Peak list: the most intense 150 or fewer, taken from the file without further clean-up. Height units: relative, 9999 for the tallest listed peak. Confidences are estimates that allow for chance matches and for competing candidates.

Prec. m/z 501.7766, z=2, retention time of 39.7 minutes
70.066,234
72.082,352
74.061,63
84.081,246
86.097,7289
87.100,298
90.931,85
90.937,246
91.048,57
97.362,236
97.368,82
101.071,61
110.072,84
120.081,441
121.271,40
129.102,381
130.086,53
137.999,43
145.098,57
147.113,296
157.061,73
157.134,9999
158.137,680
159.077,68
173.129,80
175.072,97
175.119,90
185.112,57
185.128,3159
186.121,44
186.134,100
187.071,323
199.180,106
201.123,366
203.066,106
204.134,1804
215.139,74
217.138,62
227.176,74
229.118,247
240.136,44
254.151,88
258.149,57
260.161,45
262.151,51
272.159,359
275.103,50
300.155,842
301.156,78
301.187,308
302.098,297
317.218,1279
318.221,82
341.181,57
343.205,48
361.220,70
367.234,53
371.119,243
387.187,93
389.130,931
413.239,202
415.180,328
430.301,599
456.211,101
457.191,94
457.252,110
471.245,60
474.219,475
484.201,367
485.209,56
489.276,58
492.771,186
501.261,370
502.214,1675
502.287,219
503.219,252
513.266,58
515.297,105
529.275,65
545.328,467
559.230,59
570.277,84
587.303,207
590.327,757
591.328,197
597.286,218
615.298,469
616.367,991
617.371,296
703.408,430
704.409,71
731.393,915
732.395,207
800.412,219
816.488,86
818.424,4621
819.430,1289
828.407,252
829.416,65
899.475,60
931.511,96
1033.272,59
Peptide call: ALSDADLIGK (high)
Chemical formula: C43H75N11O16
Calculated monoisotopic mass: 1001.5393 Da
Error: -0.7 ppm
Intensity explained: 79%
Backbone bonds with an ion: 9 of 9
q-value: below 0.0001
Source protein: Protein translocase subunit SecA (secA, A1B592)
Taxon: Paracoccus denitrificans
Measured neutral mass: 1001.539 Da
Order not fixed by the main ion series: none
Fragment ions: 84.081 Imm-K-17; 86.097 Imm-L/I; 87.100 Imm-L/I iso1; 129.102 y1-18; 130.086 y1-17; 147.113 y1; 157.134 a2; 158.137 a2 iso1; 159.077 internal DA-28; 173.129 internal LS-28; 175.072 internal SD-28; 185.128 b2; 186.134 b2 iso1; 187.071 internal DA; 199.180 internal LI-28; 201.123 internal LS; 203.066 internal SD; 204.134 y2; 227.176 internal LI; 229.118 internal DL; 254.151 b3-18; 272.159 b3; 300.155 internal ADL; 301.156 internal ADL iso1; 302.098 internal DAD; 317.218 y3; 318.221 y3 iso1; 387.187 b4; 389.130 internal SDAD; 413.239 internal ADLI; 415.180 internal DADL; 430.301 y4; 457.252 y9-18^2; 492.771 parent-18^2; 545.328 y5; 616.367 y6; 617.371 y6 iso1; 731.393 y7; 732.395 y7 iso1; 800.412 y8-18; 818.424 y8; 819.430 y8 iso1; 931.511 y9

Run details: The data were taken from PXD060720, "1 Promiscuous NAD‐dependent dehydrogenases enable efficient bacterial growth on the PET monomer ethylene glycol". Sample: Paracoccus denitrificans SD1. Experimental condition: material: cells. Digestion: trypsin. MS instrument: Orbitrap Exploris 480 | fragmentation: HCD.